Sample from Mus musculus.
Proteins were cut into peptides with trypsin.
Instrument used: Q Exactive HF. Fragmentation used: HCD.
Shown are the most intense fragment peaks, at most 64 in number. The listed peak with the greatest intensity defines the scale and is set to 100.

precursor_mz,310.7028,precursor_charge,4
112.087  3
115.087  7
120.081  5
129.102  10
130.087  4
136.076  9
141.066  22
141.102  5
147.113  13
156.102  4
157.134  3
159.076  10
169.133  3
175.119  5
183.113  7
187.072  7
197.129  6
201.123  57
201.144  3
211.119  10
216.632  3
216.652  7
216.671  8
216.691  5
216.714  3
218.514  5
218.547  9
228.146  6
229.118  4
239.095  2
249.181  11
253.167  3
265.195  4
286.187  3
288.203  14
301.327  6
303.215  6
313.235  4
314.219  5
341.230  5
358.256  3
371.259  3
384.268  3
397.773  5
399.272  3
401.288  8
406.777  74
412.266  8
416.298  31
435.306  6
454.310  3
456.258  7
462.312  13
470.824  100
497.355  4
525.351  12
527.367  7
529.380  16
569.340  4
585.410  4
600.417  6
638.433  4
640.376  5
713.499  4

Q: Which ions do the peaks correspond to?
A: {"immonium R-NH3": 112.087, "y1-H2O": 129.102, "y1-NH3": 130.087, "y1": 147.113, "a2": 159.076, "b2": 187.072, "y4++": 265.195, "y2-NH3": 286.187, "y2": 303.215, "y8+++": 314.219, "int. LAR": 341.230, "y3-NH3": 399.272, "int. ARLA": 412.266, "y3": 416.298, "y7++": 435.306, "int. LARL": 454.310, "int. DLAR": 456.258, "y8-NH3++": 462.312, "y8++": 470.824, "y9++": 527.367, "y4": 529.380, "y5": 600.417, "b6": 640.376, "y6": 713.499}

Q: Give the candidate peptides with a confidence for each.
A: ADLARLAIIRK
Confidence in the match: 99%